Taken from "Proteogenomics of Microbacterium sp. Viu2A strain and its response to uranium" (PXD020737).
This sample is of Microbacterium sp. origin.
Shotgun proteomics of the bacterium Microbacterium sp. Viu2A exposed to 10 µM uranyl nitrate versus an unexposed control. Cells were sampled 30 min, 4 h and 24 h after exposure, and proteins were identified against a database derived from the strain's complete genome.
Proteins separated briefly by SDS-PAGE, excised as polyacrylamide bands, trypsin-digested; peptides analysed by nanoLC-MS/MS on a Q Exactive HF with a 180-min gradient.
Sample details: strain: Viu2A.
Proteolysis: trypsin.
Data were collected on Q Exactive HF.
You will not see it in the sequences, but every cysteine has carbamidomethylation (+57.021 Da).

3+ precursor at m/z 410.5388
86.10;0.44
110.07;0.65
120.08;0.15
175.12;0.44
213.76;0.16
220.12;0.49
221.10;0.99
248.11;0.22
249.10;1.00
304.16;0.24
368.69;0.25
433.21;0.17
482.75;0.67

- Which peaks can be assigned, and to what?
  [(175.12, "y1 +R"), (304.16, "y2 +E"), (433.21, "y3 +E"), (368.69, "y5^2 +FR"), (482.75, "y7^2 +VE"), (248.11, "b2-18"), (249.10, "b2-17"), (110.07, "imm(H)"), (120.08, "imm(F)")]

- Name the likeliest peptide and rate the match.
  QHVEFREER
Match confidence: confident, 99%
Could also be: n/a

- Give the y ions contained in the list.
  y1, y2, y3, y5 and y7.

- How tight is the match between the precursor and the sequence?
  Error -0.3 ppm vs. calculated m/z 410.5389.

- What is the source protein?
  50S ribosomal protein L33 (rpmG, A0ACD4B5S9, Microbacterium maritypicum), residues 48 to 56.